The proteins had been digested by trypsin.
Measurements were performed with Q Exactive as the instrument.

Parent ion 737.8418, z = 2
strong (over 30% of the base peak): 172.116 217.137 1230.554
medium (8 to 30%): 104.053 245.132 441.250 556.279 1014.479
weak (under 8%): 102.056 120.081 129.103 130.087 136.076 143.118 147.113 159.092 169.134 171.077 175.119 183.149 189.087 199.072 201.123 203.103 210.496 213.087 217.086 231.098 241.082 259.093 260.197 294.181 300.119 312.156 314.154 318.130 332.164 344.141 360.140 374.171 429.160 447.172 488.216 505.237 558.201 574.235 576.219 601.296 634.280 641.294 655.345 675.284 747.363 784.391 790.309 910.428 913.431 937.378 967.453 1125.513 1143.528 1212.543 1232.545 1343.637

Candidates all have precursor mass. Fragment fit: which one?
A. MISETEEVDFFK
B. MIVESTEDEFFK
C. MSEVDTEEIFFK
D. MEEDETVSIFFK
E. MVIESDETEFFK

A, that is, MISETEEVDFFK.

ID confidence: confident
Peaks accounted for: immonium E = 102.056 | immonium M = 104.053 | immonium F = 120.081 | y1-H2O = 129.103 | y1-NH3 = 130.087 | y1 = 147.113 | int. IS = 201.123 | int. ET-CO = 203.103 | int. ET-H2O = 213.087 | a2 = 217.137 | int. ET = 231.098 | int. EE-H2O = 241.082 | b2 = 245.132 | int. EE = 259.093 | y2 = 294.181 | int. SET-H2O = 300.119 | b3-H2O = 314.154 | int. SET = 318.130 | b3 = 332.164 | int. ETE = 360.140 | y3 = 441.250 | int. SETE = 447.172 | y4 = 556.279 | y5 = 655.345 | y6 = 784.391 | y7 = 913.431 | y8 = 1014.479 | y9-H2O = 1125.513 | y9 = 1143.528 | y10-H2O = 1212.543 | y10 = 1230.554 | y11 = 1343.637